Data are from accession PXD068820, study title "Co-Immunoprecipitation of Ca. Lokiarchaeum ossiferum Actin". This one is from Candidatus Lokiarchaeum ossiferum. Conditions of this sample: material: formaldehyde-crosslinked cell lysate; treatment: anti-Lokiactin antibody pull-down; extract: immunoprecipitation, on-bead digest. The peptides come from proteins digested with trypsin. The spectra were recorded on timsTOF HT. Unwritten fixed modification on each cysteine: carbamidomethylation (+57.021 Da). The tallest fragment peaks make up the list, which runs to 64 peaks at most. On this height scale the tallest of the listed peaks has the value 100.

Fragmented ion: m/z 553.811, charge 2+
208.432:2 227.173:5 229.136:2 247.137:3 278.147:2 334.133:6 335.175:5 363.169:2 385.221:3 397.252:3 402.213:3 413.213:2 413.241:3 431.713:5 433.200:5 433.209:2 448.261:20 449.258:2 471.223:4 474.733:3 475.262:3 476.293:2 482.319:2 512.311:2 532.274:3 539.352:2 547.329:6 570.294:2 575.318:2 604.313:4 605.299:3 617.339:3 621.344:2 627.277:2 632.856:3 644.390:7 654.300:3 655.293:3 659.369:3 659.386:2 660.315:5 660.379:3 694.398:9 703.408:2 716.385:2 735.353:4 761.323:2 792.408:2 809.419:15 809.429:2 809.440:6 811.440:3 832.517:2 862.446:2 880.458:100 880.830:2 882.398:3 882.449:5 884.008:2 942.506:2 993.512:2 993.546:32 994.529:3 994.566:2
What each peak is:
m/z 335.18: y3 +GMK
m/z 448.26: y4 +L
m/z 547.33: y5 +V
m/z 694.40: y6 +F
m/z 809.42: y7 +D
m/z 880.46: y8 +A
m/z 993.55: y9 +L
m/z 227.17: b2 +LL
m/z 413.24: b4 +AD
m/z 659.37: b6 +FV
m/z 792.41: y7-NH3
m/z 862.45: y8-H2O
m/z 942.51: b9-H2O
m/z 433.21: internal ADFV
Peptide: LLADFVLGMK
Assignment confidence: probable, 90%
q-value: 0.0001
Protein match: Myo-inositol-1-phosphate synthase GAPDH-like domain-containing protein (NEF87_000715, A0ABY6HLP1)
Protein positions: 385-394
Measured neutral mass: 1105.607 Da